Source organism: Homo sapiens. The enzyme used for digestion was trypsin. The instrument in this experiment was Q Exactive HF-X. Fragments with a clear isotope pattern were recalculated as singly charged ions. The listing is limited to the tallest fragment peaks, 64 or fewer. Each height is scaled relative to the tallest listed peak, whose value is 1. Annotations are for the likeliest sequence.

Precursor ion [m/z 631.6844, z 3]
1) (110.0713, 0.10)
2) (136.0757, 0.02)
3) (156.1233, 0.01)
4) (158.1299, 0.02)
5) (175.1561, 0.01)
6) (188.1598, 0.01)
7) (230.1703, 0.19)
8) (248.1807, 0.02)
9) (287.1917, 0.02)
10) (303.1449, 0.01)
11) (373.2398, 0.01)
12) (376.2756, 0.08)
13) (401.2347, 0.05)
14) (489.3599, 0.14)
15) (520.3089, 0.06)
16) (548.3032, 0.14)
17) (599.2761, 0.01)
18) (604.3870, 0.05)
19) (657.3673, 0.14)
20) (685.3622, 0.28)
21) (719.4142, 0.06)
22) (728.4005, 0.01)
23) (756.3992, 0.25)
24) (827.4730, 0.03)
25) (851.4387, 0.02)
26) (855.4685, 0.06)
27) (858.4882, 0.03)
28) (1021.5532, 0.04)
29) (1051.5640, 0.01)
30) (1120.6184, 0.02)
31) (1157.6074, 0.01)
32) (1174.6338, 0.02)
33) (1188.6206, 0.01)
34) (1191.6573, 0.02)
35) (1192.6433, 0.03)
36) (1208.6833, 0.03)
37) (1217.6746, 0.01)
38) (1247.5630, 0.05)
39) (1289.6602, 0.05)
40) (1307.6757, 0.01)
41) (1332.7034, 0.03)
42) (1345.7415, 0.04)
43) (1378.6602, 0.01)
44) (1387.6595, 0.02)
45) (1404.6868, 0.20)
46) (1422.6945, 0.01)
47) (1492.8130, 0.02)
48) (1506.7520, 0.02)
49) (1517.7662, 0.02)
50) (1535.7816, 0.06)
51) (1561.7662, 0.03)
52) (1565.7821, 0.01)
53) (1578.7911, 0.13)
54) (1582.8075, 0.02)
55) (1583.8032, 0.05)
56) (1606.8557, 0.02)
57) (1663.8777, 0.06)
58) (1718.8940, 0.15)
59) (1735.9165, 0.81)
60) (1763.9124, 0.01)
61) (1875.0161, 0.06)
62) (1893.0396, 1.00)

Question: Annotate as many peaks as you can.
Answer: imm. H 110.0713, imm. Y 136.0757, whole tag 230.1703, b1 287.1917, a2 373.2398, y1 376.2756, b2 401.2347, y2 489.3599, a3 520.3089, b3 548.3032, y3 604.3870, a4 657.3673, b4 685.3622, y4 719.4142, a5 728.4005, b5 756.3992, a6 827.4730, b6 855.4685, y5-17 858.4882, y6-17 1021.5532, y7-17 1120.6184, b8-17 1157.6074, b8 1174.6338, y8-17 1191.6573, y8 1208.6833, b9 1289.6602, y9 1345.7415, b10-17 1387.6595, b10 1404.6868, y10 1492.8130, b11 1517.7662, y11 1606.8557, parent 1893.0396

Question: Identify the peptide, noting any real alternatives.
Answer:
1. [TMT6plex]-GNFHAVYRDDLK[TMT6plex] (prob. 0.99)

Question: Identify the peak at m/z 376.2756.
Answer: The m/z 376.2756 peak is y1, meaning the last residue (K), charge 1+.

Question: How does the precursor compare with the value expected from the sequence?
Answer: A theoretical m/z of 631.6843 puts the error at +0.2 ppm.

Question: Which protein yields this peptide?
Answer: Protein S100-A8 (S100A8, P05109), residues 24 to 35.